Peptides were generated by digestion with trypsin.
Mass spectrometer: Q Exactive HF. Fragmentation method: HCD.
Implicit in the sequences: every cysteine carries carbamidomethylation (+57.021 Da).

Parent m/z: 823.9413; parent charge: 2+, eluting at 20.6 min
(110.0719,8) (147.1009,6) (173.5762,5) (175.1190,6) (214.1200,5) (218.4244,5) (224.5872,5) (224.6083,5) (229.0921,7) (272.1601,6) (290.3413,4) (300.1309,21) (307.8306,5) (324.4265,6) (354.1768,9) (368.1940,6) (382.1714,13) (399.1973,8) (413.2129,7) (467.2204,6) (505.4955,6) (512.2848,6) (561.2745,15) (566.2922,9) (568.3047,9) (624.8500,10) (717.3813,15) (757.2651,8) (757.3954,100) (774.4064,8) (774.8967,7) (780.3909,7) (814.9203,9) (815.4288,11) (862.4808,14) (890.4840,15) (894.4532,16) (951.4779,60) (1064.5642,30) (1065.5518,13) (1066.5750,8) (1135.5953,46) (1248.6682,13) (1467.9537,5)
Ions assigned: 175.1190 y1 | 561.2745 y6 | 757.3954 y8 | 894.4532 y9 | 951.4779 y10 | 1064.5642 y11 | 1135.5953 y12 | 568.3047 y12 2+ | 1248.6682 y13 | 624.8500 y13 2+ | 717.3813 y16 2+ | 774.4064 y17 2+ | 214.1200 b2 | 399.1973 b5 | 512.2848 b6 | 890.4840 b10 | 382.1714 b5-NH3 | 566.2922 b7-NH3 | 815.4288 prec-NH3 2+ | 229.0921 int(NGG) | 300.1309 int(NGGA) | 110.0719 immonium H
Shortlist:
* VNGGAIALGHPVGASGNR: 99%
Precursor error: +1.9 ppm; Explained intensity: 74%; Backbone bonds with an ion: 10 of 17; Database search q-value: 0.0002